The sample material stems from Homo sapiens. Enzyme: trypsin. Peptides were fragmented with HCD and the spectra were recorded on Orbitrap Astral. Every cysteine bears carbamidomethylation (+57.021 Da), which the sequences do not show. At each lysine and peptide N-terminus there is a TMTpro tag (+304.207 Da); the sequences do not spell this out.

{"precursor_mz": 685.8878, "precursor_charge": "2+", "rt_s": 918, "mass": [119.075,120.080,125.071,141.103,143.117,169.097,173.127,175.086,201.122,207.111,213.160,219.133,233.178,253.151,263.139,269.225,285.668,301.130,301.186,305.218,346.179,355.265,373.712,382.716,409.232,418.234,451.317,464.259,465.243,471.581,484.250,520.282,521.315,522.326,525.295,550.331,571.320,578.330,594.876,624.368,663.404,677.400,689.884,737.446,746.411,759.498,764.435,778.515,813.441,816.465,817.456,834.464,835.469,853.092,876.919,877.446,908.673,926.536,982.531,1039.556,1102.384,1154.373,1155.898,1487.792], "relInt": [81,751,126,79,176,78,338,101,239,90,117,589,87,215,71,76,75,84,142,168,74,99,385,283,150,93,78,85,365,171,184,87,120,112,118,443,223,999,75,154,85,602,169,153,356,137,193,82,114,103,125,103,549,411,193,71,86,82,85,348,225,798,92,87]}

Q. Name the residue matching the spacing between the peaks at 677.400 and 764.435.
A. Difference 87.035, in line with serine (S) (residue mass 87.032).

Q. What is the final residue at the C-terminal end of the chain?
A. It is leucine or isoleucine (L/I).

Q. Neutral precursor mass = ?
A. It comes to 1369.761 Da, via (m/z − 1.00728) × 2.

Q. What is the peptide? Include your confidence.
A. CIVSAFGLSI (prob. 0.99)

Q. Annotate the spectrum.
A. y2 = 219.133; b1 = 465.243; b2 = 578.330; b3 = 677.400; b4 = 764.435; b5 = 835.469; b6 = 982.531; b7 = 1039.556; y2-H2O = 201.122; b4-H2O = 746.411; b5-H2O = 817.456; a2 = 550.331; int(IV) = 213.160; imm F = 120.080

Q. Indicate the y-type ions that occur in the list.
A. y2.

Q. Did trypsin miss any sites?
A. None present.

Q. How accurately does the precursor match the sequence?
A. The deviation from the calculated m/z of 685.8873 is +0.8 ppm.